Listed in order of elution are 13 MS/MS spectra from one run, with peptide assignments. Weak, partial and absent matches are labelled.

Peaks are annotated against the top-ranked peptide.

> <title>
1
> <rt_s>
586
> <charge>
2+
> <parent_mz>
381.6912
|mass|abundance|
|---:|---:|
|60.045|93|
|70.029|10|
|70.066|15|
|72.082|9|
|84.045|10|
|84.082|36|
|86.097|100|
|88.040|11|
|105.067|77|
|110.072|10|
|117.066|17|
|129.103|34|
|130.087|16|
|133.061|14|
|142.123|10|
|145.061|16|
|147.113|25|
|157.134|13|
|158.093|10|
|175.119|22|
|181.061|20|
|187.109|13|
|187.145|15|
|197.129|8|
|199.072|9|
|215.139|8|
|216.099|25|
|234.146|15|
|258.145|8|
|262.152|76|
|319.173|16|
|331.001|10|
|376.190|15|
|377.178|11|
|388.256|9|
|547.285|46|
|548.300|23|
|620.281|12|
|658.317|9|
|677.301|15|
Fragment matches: 175.12 [y1 +R] | 262.15 [y2 +S] | 377.18 [y3 +D] | 547.29 [y5 +GL] | 216.10 [b2 +SQ] | 158.09 [y1-17] | 658.32 [y6-17] | 199.07 [b2-17] | 60.05 [a1] | 84.05 [immonium Q-17] | 86.10 [immonium L/I] | 88.04 [immonium D]
Candidate: SQGLDSR
ID confidence: likely, 70%
Could also be: -

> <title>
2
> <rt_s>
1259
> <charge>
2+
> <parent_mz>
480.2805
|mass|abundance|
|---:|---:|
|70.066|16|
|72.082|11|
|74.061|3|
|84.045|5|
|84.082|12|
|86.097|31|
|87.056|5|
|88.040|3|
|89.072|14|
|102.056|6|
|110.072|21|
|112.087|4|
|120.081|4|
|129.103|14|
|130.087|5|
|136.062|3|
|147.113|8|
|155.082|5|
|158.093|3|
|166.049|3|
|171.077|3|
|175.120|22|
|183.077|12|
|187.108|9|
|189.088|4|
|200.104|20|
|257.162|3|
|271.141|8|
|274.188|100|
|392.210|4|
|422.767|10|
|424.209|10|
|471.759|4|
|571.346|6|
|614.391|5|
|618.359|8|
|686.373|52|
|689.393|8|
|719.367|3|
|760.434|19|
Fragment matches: no ion series assigned
Candidate: unassigned

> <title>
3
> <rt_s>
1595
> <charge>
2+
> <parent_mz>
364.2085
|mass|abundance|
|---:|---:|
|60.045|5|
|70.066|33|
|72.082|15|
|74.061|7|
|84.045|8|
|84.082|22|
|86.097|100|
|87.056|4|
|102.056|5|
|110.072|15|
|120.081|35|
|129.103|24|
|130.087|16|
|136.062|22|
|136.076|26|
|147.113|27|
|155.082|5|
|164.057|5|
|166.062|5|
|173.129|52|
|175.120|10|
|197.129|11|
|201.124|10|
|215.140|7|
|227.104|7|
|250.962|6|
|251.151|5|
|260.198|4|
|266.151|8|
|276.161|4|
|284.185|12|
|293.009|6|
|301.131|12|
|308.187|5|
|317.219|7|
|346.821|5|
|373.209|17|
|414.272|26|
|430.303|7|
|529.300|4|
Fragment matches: no ion series assigned
Candidate: unknown

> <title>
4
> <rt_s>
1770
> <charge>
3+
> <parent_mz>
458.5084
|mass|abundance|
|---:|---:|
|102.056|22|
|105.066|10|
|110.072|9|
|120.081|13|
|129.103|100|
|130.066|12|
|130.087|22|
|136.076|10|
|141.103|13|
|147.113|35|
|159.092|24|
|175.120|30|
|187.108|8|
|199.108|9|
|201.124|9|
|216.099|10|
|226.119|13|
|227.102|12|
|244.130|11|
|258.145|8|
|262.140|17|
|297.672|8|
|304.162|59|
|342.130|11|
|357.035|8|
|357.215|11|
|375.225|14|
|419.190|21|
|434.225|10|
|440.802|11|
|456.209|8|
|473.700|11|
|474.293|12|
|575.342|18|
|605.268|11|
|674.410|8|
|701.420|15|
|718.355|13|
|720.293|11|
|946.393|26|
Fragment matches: no ion series assigned
Candidate: not identified

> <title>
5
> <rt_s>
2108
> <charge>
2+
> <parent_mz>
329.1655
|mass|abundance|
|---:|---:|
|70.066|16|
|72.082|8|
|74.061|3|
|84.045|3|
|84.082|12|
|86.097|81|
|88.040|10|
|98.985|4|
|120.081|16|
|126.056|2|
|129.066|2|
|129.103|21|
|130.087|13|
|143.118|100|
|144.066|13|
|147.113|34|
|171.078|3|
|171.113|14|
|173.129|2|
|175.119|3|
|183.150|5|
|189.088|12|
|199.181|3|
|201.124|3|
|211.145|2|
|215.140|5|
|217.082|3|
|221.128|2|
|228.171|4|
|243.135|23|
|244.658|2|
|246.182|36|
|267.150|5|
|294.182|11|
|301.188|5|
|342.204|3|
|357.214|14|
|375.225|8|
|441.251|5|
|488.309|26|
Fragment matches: no ion series assigned
Candidate: unknown

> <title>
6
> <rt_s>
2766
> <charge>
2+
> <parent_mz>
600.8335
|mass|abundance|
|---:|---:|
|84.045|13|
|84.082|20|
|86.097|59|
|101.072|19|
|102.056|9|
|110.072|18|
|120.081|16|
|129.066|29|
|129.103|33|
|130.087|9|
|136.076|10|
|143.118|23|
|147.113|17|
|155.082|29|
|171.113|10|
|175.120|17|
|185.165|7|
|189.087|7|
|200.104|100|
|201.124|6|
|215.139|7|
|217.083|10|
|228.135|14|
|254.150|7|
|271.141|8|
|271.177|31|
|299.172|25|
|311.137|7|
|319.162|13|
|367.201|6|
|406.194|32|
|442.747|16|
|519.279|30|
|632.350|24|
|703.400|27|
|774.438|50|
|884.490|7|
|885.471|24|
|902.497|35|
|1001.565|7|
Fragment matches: no ion series assigned
Candidate: unknown

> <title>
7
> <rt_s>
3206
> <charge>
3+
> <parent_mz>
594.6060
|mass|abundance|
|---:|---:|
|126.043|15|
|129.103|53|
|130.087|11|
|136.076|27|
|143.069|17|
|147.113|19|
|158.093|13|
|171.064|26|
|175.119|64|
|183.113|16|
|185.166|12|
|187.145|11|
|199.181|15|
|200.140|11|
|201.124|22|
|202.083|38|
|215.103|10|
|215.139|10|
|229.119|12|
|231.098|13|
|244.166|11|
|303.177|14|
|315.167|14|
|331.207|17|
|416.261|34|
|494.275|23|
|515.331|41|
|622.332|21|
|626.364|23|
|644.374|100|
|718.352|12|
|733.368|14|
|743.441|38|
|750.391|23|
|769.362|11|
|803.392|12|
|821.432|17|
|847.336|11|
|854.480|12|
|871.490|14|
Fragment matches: no ion series assigned
Candidate: unknown
A peptide near this m/z would explain some peaks: VDATEESDLAQQYGVR, 3+, precursor 594.28. Ions: 175.12 [y1] | 215.10 [b2] | 331.21 [y3] | 494.28 [y4] | 622.33 [y5] | 750.39 [y6] | 847.34 [b8]

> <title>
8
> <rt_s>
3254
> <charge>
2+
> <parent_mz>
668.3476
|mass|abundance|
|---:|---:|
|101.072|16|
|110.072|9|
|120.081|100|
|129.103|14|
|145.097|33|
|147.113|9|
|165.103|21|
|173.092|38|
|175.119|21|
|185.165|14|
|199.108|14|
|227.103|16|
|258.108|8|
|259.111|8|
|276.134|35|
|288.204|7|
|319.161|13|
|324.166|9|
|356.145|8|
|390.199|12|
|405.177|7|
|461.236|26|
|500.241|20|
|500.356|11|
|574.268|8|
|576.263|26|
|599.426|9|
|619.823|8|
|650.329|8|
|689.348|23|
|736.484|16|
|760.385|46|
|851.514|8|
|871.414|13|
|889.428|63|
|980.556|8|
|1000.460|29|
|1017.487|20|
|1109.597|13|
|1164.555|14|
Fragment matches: no ion series assigned
Candidate: unassigned
A peptide near this m/z would explain some peaks: TAFQEALDAAGDK, 2+, precursor 668.82. Ions: 147.11 [y1] | 173.09 [b2] | 319.16 [y3] | 390.20 [y4] | 461.24 [y5] | 576.26 [y6] | 689.35 [y7] | 760.39 [y8] | 889.43 [y9] | 1017.49 [y10] | 1164.56 [y11]

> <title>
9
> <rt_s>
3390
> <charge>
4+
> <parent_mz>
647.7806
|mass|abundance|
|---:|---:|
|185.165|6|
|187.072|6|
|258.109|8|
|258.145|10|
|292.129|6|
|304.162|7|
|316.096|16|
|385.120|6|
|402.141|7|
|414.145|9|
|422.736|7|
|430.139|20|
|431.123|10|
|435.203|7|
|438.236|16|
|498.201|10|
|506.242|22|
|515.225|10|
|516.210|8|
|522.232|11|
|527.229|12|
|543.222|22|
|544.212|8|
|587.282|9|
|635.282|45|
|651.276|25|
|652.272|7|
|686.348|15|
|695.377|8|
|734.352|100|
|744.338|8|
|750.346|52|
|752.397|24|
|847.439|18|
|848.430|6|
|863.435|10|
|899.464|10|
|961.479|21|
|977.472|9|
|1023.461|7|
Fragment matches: no ion series assigned
Candidate: no confident match
A peptide near this m/z would explain some peaks: EGM(ox)NIVEAMER, 2+, precursor 647.79. Ions: 187.07 [b2] | 304.16 [y2] | 435.20 [y3] | 506.24 [y4] | 635.28 [y5] | 734.35 [y6] | 847.44 [y7] | 961.48 [y8]

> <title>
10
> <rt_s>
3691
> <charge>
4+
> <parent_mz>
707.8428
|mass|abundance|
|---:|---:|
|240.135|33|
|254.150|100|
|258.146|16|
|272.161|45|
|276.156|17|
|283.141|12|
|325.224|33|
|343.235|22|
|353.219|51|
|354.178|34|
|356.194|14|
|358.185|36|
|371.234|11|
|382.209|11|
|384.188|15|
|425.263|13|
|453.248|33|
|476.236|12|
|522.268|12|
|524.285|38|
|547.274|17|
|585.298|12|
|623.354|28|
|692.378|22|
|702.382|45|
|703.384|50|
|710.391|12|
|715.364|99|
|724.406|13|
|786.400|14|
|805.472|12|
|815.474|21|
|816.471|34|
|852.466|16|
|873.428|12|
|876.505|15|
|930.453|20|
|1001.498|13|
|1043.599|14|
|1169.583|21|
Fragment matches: no ion series assigned
Candidate: no confident match

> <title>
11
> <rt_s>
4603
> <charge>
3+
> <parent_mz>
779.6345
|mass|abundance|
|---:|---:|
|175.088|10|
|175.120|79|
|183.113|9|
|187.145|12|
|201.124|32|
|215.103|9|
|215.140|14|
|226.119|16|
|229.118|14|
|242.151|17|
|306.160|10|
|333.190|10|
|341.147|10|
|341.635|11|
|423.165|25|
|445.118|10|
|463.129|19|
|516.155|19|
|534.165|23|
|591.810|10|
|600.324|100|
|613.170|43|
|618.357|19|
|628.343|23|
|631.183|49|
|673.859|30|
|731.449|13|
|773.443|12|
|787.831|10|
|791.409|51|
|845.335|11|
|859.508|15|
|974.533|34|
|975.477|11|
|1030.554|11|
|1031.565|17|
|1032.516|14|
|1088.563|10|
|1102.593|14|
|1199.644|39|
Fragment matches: no ion series assigned
Candidate: unassigned

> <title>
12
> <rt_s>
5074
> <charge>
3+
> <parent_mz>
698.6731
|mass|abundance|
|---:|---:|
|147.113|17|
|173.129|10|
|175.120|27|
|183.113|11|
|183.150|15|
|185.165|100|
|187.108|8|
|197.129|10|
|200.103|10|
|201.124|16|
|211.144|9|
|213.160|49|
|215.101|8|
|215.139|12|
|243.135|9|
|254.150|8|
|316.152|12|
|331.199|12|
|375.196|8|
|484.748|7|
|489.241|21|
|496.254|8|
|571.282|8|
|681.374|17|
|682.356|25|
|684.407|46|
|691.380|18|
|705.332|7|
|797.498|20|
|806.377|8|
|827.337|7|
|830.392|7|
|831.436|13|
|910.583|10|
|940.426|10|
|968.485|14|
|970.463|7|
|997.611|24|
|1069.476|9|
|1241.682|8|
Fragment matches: no ion series assigned
Candidate: not identified

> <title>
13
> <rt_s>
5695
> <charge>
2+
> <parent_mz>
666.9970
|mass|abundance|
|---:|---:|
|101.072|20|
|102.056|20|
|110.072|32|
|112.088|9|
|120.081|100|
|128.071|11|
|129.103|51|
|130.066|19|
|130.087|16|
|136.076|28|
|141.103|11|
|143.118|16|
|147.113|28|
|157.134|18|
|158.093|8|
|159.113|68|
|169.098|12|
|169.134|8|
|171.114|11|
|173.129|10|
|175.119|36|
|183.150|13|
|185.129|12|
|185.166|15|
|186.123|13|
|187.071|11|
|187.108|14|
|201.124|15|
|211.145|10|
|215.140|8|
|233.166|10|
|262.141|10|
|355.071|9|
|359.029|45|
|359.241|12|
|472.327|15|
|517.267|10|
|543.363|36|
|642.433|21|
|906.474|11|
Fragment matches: no ion series assigned
Candidate: unassigned

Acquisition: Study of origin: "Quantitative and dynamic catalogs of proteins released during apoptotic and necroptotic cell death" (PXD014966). The sample under study is from Homo sapiens. The peptides come from proteins digested with trypsin. Spectra were acquired by HCD fragmentation.